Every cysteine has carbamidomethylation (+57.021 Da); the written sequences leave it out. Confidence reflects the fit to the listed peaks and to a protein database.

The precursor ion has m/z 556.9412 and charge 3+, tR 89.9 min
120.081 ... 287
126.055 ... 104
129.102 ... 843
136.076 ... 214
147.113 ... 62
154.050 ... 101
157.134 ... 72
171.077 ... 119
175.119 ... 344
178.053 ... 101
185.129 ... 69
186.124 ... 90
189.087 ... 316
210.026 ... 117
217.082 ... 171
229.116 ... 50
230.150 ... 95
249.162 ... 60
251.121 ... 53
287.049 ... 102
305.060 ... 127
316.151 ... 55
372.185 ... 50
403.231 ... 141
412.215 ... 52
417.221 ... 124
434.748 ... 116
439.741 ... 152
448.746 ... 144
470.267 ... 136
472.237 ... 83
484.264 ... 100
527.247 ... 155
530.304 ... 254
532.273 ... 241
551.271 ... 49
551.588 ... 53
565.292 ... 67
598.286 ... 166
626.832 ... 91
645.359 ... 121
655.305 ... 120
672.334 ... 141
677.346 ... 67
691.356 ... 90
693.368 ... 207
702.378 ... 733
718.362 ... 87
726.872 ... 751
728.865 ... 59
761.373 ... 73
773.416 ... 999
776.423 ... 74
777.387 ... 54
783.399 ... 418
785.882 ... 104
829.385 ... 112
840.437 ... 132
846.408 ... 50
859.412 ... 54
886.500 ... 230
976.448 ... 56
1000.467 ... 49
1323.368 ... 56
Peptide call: SEAERAGQFYINQR - confident, 99%
PTMs: none
Elemental formula: C71H109N23O24
Calculated monoisotopic mass: 1667.8016 Da
Explained intensity: 31%
Bond coverage: 8 of 13
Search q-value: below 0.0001
Annotation:
- y12++, 726.872
- y1, 175.119
- a2, 189.087
- Imm-F, 120.081
- y4, 530.304
- Imm-Y, 136.076
- y5, 693.368
- b2, 217.082
- y6, 840.437
- y3, 417.221
- b8, 829.385
- y10++, 626.832
- y11++, 691.356
- y12-NH3++, 718.362
- b9, 976.448
- parent-NH3+++, 551.271

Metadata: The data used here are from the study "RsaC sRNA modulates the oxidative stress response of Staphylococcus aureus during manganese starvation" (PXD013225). The sample analysed here came from Staphylococcus aureus. The sample: material: cytoplasmic proteins; method: label-free nanoLC-MS/MS. Protein cleavage by trypsin.